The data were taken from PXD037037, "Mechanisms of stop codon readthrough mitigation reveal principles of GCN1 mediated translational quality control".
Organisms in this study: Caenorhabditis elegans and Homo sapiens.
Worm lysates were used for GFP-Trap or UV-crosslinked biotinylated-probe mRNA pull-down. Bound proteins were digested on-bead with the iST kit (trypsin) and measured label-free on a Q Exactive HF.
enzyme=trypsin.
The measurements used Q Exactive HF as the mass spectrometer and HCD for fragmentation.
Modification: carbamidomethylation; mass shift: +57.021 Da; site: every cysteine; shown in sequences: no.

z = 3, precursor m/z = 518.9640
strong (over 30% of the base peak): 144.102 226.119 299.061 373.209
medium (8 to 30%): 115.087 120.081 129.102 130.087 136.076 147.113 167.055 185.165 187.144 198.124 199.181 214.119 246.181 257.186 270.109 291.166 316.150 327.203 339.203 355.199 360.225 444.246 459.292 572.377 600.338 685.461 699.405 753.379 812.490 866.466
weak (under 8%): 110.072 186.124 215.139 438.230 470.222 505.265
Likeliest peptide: IGPSGLDETLIVNVK
Assignment confidence: 0.99
Chemical formula: C69H119N17O23 | Mass error: +2.4 ppm | Share of listed intensity explained: 25% | Cleavages seen: 7 of 14 | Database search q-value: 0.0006 | Protein match: Integrin beta pat-3 (pat-3, Q27874) | Position in protein: 455-469 | Species: Caenorhabditis elegans | Measured neutral mass: 1553.870 Da
Fragment assignments:
147.113 y1
246.181 y2
360.225 y3
459.292 y4
572.377 y5
685.461 y6
355.199 b4
129.102 y1-H2O
130.087 y1-NH3
327.203 a4